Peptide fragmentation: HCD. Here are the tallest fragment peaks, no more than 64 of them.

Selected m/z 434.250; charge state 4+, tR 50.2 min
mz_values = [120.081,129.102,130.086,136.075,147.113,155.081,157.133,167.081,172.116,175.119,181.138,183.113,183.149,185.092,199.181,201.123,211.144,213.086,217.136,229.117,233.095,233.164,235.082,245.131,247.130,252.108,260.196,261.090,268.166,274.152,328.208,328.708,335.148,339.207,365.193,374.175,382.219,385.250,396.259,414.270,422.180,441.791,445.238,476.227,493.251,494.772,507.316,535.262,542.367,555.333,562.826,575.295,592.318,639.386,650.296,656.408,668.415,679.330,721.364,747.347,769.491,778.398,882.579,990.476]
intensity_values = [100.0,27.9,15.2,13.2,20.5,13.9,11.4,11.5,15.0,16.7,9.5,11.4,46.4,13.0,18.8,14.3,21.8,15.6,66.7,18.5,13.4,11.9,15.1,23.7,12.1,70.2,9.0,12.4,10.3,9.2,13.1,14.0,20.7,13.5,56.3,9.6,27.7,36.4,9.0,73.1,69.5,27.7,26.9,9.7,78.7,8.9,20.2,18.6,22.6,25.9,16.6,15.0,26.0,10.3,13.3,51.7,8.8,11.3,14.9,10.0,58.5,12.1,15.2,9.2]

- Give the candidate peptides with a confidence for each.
    NHLQVEMILNKPGLK: confident, 99%

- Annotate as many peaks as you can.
    147.113 y1 +K
  260.196 y2 +L
  414.270 y4 +PG
  542.367 y5 +K
  656.408 y6 +N
  328.708 y6^2+
  769.491 y7 +L
  385.250 y7^2+
  882.579 y8 +I
  441.791 y8^2+
  507.316 y9^2+ +M
  252.108 b2 +NH
  365.193 b3 +L
  493.251 b4 +Q
  247.130 b4^2+
  592.318 b5 +V
  721.364 b6 +E
  129.102 y1-18
  130.086 y1-17
  396.259 y4-18
  639.386 y6-17
  562.826 y10-18^2+
  235.082 b2-17
  476.227 b4-17
  575.295 b5-17
  155.081 internal PG
  201.123 internal VE-28
  217.136 internal MI-28
  229.117 internal VE
  233.095 internal EM-28
  245.131 internal MI
  261.090 internal EM
  268.166 internal PGL
  374.175 internal EMI

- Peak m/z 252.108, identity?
  The peak at m/z 252.108 is the ion b2, which here means the first 2 residues (NH), charge 1+.

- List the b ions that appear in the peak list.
  b2, b3, b4, b5 and b6.

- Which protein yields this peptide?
  Aldo-keto reductase family 1 member B1 (AKR1B1, P15121), residues 163 to 177.

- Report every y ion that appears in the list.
  y1, y2, y4, y5, y6, y7, y8 and y9.